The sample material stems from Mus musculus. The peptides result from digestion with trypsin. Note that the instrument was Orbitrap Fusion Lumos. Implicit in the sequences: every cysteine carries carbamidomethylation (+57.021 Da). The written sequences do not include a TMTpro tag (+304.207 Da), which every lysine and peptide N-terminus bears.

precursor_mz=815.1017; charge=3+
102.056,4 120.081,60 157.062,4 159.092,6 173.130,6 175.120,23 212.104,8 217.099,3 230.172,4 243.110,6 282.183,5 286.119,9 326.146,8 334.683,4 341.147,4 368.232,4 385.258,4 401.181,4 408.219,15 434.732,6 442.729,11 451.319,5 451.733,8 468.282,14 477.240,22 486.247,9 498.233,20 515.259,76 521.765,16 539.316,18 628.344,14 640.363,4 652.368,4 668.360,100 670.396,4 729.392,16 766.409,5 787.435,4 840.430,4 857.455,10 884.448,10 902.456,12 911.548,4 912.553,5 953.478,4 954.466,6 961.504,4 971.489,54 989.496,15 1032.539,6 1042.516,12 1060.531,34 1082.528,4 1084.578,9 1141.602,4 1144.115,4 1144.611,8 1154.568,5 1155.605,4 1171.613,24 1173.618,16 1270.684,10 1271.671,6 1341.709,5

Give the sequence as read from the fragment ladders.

The precursor has m/z 815.1017 and charge 3+, which gives a neutral mass of 2442.283 Da.

From a start of water plus a proton (19.018), the y ions read from the C-terminal end:
y1 175.120: +156.102 = R
y 515.259: +340.139 = a gap (residues unknown)
y 628.344: +113.085 = L/I
y 729.392: +101.048 = T
y 857.455: +128.063 = Q
y 971.489: +114.034 = N
y 1084.578: +113.089 = L/I
y 1171.613: +87.035 = S
y 1270.684: +99.071 = V
End of the y ladder to MH+: 1172.61 = a gap (residues unknown)

b ladder from the N-terminus, baseline proton = 1.007:
b1 468.282: +467.275 = Y with the terminal +304.21
b2 539.316: +71.034 = A
b3 668.360: +129.044 = E
b5 902.456: +234.096 = a mass that would fit A + Y, or F + S, or H + P
b6 989.496: +87.040 = S
b7 1060.531: +71.035 = A
b8 1173.618: +113.087 = L/I

Combined: YAE[gap 234.096]SALVSLNQTL[gap 340.139]R. These steps give only the mass of each gap. Any L could be I.

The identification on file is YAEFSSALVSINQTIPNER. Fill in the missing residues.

- FS: calculated 234.100, observed 234.096
- PNE: calculated 340.138, observed 340.139
The whole peptide comes to 2442.272 Da, against 2442.283 measured.

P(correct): 0.99
Explained peaks:
immonium E 102.06
immonium F 120.08
y1+ 175.12
PN internal 212.10
NQ internal 243.11
PNE internal 341.15
y3-NH3+ 401.18
b1+ 468.28
y8-H2O++ 477.24
y8++ 486.25
y4-NH3+ 498.23
y4+ 515.26
b2+ 539.32
y5+ 628.34
a3+ 640.36
b3+ 668.36
y6+ 729.39
y7-NH3+ 840.43
y7+ 857.46
b5-H2O+ 884.45
b5+ 902.46
y8-H2O+ 953.48
y8-NH3+ 954.47
a6+ 961.50
y8+ 971.49
b6+ 989.50
a7+ 1032.54
b7-H2O+ 1042.52
b7+ 1060.53
y9+ 1084.58
b8-H2O+ 1155.61
y10+ 1171.61
b8+ 1173.62
y11+ 1270.68
b10-H2O+ 1341.71